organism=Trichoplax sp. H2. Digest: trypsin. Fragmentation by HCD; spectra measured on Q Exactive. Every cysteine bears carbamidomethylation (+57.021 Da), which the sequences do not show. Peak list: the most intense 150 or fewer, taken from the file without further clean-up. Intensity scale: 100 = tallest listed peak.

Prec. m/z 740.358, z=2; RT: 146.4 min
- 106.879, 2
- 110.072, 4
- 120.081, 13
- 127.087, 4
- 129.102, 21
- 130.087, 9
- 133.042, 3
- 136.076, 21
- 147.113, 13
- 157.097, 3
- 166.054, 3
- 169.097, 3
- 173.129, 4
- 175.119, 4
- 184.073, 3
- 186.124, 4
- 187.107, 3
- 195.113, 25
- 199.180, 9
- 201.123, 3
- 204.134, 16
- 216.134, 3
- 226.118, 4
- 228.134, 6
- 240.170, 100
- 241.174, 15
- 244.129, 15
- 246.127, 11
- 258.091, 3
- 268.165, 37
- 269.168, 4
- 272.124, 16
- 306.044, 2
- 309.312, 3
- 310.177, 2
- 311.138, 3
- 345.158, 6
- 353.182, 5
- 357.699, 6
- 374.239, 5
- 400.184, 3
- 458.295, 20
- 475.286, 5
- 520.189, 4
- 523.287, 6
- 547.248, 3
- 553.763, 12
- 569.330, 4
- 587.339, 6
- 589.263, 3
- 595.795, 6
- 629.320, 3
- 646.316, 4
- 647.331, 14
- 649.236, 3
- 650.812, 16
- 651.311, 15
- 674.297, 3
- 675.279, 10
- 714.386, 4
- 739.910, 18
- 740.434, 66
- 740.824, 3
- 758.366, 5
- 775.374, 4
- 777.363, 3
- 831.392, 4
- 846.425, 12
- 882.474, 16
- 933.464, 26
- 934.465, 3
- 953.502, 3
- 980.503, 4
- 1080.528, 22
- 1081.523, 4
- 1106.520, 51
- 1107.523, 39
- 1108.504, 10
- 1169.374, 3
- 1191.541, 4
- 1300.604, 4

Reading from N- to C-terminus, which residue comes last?
Lysine (K).

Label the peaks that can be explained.
147.11 -> y1 +K; 204.13 -> y2 +G; 374.24 -> y4 +GI; 475.29 -> y5 +T; 647.33 -> y7 +GD; 846.43 -> y9 +AQ; 933.46 -> y10 +S; 1080.53 -> y11 +F; 272.12 -> b3 +DGV; 400.18 -> b4 +Q; 547.25 -> b5 +F; 129.10 -> y1-H2O; 130.09 -> y1-NH3; 186.12 -> y2-H2O; 187.11 -> y2-NH3; 629.32 -> y7-H2O; 758.37 -> y8-NH3; 595.80 -> y12-H2O²⁺; 244.13 -> a3; 228.13 -> int GIG; 120.08 -> immonium F; 934.47 -> y10 13C; 1081.52 -> y11 13C

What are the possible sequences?
DGVQFSAQGDTGIGK
Assignment confidence: 0.99

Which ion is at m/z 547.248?
Ion b5 is the peak at m/z 547.248: the first 5 residues (DGVQF), charge 1+.